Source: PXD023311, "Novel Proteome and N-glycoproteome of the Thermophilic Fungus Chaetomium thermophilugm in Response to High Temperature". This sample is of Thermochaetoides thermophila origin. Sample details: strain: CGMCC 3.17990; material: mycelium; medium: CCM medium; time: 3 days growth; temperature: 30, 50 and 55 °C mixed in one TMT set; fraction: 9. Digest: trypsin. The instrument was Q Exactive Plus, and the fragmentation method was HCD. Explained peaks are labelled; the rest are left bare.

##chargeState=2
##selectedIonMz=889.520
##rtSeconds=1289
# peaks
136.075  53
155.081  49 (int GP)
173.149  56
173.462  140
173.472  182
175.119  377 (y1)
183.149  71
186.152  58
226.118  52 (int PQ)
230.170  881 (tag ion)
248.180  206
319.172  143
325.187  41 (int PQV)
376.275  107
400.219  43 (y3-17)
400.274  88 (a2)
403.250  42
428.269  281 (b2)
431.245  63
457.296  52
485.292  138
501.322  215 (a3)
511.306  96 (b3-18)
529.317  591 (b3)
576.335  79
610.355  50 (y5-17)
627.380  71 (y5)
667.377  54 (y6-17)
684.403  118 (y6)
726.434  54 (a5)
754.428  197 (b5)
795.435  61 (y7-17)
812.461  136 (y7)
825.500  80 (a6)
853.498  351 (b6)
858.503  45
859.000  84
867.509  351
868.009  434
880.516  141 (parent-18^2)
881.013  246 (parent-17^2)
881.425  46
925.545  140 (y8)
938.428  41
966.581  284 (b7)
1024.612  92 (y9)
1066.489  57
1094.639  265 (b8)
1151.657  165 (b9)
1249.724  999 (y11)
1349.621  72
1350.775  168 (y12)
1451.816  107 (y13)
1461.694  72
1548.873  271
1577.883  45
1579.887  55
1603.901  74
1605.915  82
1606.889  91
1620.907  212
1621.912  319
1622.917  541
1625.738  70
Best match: (+229.16)-PTTPQVIQGPIIER
Est. probability: 99%
Runners-up: none
PTMs: a TMT 6/10/11-plex tag on the N-terminus | Elemental formula: C77[13C]4H137N20[15N]O23 | Calculated mass: 1777.0301 Da | Explained intensity: 60% | Cleavages seen: 9 of 13 | Source protein: DUF8035 domain-containing protein (CTHT_0014550, G0S1R6) | Position in protein: 159-172 | Species: Chaetomium thermophilum | Neutral mass: 1777.025 Da